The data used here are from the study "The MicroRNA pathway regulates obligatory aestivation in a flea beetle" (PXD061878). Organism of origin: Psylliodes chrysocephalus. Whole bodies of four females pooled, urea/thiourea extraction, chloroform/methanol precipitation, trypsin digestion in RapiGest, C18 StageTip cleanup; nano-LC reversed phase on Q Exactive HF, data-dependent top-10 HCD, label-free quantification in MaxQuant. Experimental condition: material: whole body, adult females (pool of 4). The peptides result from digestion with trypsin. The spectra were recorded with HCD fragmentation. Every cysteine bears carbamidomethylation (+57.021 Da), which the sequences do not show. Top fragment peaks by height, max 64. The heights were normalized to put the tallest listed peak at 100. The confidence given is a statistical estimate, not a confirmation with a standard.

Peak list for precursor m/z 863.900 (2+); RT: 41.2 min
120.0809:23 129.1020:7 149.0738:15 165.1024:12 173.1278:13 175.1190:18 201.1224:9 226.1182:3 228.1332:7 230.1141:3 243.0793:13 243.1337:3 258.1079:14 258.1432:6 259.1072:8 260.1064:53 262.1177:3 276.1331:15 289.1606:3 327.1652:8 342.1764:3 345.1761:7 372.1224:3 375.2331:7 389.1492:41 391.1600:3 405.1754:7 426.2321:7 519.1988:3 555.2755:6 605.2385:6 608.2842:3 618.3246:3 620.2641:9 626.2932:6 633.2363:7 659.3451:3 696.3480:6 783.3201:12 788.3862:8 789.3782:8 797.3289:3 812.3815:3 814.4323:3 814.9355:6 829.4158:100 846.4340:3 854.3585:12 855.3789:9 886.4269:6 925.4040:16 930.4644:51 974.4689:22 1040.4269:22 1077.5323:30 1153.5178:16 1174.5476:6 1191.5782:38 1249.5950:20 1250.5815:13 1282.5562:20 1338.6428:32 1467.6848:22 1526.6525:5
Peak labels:
175.1190,y1 +R
375.2331,y3 +TV
618.3246,y5 +NE
829.4158,y7 +PN
930.4644,y8 +T
1077.5323,y9 +F
1191.5782,y10 +N
1338.6428,y11 +F
1467.6848,y12 +E
260.1064,b2 +MQ
389.1492,b3 +E
797.3289,b6 +FNF
1174.5476,y10-NH3
789.3782,y13-H2O++
243.0793,b2-NH3
372.1224,b3-NH3
633.2363,b5-NH3
855.3789,precursor-NH3++
173.1278,int(TV-CO)
201.1224,int(TV)
230.1141,int(QE-CO)
258.1079,int(QE)
262.1177,int(FN)
391.1600,int(EFN)
405.1754,int(QEF)
120.0809,F immonium
Suggested sequence: MQEFNFTPNNETVR, 99%
Mods: none; Calculated monoisotopic mass: 1725.7781 Da; Matched intensity: 61%; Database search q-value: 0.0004; Observed mass: 1725.785 Da; Order taken from the database: M1-Q2, P8-N9, N10-E11, T12-V13